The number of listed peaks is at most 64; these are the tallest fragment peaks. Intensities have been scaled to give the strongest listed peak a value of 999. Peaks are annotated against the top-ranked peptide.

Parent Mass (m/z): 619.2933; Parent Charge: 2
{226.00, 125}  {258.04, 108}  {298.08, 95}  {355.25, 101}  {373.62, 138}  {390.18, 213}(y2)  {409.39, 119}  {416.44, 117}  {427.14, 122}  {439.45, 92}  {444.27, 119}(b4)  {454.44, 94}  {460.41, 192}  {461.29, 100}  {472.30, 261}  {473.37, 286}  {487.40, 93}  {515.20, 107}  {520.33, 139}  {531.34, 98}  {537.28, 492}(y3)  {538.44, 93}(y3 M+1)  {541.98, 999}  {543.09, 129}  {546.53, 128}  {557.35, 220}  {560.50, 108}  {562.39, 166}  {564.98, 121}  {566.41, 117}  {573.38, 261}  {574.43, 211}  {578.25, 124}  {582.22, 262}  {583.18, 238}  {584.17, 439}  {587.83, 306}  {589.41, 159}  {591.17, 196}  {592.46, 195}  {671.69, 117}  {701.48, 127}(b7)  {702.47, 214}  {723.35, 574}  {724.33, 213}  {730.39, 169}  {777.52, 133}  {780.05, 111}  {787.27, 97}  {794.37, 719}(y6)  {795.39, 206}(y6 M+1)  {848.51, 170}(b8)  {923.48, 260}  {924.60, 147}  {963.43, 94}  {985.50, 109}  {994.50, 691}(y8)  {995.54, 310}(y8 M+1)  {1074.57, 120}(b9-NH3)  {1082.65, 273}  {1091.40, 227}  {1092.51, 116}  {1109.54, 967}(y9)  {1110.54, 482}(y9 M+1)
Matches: {"KDLSGSIFY(ph)K": 0.99}
PTMs: phosphorylation on Y9
Chemical formula: C54H85N12O19P
Calculated mass: 1236.5792 Da
Bonds covered: 5 of 9

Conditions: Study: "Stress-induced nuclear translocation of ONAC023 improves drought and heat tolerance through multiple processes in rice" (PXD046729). Sample: Oryza sativa. The sample: strain: Zhonghua 11 (japonica); material: seedlings; extract: anti-FLAG immunoprecipitation, in-gel trypsin digest. Measurements were performed with LTQ Orbitrap Velos as the instrument. Fragment tolerance: 0.5 m/z.